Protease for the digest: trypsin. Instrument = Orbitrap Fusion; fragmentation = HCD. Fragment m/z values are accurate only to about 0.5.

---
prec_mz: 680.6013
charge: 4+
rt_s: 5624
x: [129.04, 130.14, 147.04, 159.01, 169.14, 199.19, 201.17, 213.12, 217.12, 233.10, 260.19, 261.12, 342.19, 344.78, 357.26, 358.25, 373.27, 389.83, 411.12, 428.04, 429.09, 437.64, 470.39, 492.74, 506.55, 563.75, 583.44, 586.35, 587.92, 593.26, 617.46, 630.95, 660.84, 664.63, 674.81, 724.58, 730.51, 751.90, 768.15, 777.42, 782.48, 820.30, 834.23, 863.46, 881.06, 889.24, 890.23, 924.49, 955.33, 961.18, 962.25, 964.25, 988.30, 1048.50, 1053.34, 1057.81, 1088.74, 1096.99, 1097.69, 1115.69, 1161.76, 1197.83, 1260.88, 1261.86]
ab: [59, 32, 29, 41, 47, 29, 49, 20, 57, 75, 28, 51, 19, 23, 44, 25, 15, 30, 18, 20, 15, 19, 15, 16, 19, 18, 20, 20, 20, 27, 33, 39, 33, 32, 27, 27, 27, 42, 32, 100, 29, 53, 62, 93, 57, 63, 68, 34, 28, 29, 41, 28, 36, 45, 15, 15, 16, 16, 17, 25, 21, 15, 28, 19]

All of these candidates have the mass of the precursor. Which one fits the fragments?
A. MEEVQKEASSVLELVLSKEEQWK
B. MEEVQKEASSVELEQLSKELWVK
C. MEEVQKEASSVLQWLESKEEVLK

Candidate C: MEEVQKEASSVLQWLESKEEVLK. Matching the b and y ions to the spectrum gives 14 for A, 17 for B and 19 for C.

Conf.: firm, 99%
Peak assignments:
147.04 y1
260.19 y2
617.46 y5
1260.88 y10
630.95 y10++
751.90 y12++
563.75 y14+++
261.12 b2
437.64 b7++
730.51 b13++
470.39 y4-H2O
233.10 a2
373.27 b6++ or y6++
988.30 y17++ or b17++
159.01 W immonium
1261.86 y10 isotope